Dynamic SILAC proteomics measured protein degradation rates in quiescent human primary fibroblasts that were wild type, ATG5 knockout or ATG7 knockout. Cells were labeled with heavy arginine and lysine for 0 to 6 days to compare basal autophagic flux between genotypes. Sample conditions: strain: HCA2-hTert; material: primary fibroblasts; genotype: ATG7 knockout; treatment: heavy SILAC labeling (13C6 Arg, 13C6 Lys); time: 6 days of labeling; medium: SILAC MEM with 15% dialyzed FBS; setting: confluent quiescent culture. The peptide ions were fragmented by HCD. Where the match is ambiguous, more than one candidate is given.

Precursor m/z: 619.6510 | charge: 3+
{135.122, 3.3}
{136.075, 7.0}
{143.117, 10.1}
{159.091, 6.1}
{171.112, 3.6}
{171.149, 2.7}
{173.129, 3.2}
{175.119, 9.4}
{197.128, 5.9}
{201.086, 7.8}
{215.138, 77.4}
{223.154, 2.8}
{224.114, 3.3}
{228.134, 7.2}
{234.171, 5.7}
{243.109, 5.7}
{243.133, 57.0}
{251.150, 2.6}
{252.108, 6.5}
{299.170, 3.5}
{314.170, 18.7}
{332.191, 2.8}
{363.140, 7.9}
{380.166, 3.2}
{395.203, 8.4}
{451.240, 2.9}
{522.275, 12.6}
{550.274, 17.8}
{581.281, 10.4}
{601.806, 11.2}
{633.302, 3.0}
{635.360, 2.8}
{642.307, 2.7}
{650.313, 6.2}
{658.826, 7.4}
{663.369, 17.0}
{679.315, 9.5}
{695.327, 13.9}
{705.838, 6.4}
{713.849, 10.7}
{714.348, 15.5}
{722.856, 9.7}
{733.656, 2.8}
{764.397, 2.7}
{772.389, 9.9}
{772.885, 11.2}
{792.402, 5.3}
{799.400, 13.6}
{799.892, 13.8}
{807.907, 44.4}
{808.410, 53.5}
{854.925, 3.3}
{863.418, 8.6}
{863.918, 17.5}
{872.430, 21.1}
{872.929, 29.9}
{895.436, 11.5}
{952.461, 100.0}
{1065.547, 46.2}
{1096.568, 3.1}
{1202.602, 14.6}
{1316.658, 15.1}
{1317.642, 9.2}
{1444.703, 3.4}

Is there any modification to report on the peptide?
No, nothing to report.

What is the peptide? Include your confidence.
1. IEAVQNHIGSLNWGYR	near certain, 99%

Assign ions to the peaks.
175.119: y(1)
395.203: y(3)
581.281: y(4)
695.327: y(5)
808.410: y(6)
895.436: y(7)
952.461: y(8)
1065.547: y(9)
1202.602: y(10)
601.806: y(10)++
1316.658: y(11)
658.826: y(11)++
1444.703: y(12)
722.856: y(12)++
772.389: y(13)++
807.907: y(14)++
872.430: y(15)++
243.133: b(2)
314.170: b(3)
792.402: b(7)
650.313: y(11)-NH3++
713.849: y(12)-H2O++
714.348: y(12)-NH3++
799.400: y(14)-NH3++
863.418: y(15)-H2O++
863.918: y(15)-NH3++
215.138: a(2)
143.117: AV-CO internal
171.112: AV internal
201.086: EA internal
223.154: HI-CO internal
224.114: NH-CO internal
228.134: VQ internal
243.109: QN internal
251.150: HI internal
252.108: NH internal
299.170: AVQ internal
380.166: QNH internal
136.075: imm Y
159.091: imm W
772.885: y(13)++ isotope
872.929: y(15)++ isotope

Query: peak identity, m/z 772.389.
m/z 772.389: y(13)++, the last 13 residues (VQNHIGSLNWGYR), charge 2+.

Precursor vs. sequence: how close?
The theoretical value, m/z 619.6516, yields a relative error of -0.9 ppm.